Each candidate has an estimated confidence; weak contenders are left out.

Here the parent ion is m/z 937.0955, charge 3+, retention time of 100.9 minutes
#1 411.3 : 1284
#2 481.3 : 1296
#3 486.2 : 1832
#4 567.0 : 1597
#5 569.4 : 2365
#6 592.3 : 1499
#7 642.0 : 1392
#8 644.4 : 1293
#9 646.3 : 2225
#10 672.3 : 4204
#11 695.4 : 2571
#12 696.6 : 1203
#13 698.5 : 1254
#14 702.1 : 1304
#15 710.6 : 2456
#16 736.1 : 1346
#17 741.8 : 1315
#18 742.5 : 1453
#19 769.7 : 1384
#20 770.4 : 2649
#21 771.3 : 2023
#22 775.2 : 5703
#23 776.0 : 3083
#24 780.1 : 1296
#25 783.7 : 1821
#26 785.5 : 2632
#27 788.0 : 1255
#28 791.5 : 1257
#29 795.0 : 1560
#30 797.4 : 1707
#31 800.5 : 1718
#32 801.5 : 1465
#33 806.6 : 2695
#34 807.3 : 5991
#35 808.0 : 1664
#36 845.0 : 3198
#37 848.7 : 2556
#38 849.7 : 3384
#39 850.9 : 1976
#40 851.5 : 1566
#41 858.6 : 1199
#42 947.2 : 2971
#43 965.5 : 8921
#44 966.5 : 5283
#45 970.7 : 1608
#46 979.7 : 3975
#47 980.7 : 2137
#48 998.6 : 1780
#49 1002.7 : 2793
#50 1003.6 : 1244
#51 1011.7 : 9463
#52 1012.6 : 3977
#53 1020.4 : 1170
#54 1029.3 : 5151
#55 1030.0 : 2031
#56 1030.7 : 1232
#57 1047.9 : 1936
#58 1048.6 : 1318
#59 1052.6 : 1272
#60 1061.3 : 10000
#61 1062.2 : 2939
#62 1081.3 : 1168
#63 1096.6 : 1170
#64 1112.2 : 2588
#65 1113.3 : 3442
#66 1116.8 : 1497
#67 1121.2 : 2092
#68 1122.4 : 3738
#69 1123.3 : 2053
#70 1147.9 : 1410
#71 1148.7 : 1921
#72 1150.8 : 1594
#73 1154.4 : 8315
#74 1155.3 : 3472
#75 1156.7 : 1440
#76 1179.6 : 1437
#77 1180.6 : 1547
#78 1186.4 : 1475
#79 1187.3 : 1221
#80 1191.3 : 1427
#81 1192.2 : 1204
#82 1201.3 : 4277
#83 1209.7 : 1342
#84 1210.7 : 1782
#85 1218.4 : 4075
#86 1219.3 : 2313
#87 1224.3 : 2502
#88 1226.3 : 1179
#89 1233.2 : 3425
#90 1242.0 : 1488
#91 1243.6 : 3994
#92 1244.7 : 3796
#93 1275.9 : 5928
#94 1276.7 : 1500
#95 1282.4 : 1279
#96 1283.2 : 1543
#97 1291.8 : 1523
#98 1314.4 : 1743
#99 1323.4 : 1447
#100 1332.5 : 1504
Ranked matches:
1) QMDQWVELNRHEM[Oxidation]MPAVEASTYK, probability 55%
2) QMDQWVELNRHEMM[Oxidation]PAVEASTYK, probability 45%
The site of the modification is ambiguous.
Protein match: Uncharacterized protein (B9G79_08850, A0A1Z3NDB6)
Location: 65-87
Taxon: Bdellovibrio bacteriovorus
Precursor neutral mass: 2808.265 Da
Assignments (best match): 1061.3 = y18^2+ | 1011.7 = y17^2+ | 965.5 = y9 | 1154.4 = y19^2+ | 1275.9 = y21^2+ | 966.5 = y9 isotope | 1218.4 = y20^2+ | 1243.6 = y11 | 1244.7 = y11 isotope | 947.2 = y16^2+ | 569.4 = y5 | 1121.2 = b18^2+ | 797.4 = y7 | 1156.7 = b19^2+ | 411.3 = y3 | 698.5 = y6 | 1096.6 = y10

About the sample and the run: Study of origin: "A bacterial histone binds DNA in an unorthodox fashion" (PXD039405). Recorded for this sample: organism: Bdellovibrio bacteriovorus; material: cells; extract: sucrose gradient top fraction (soluble cytosolic proteins); method: LTQ Orbitrap Velos, CID, 120 min stepped gradient. The digestion used trypsin. MS2 fragmentation method: CID. Fragments were measured at unit resolution, so match them within 0.5 m/z.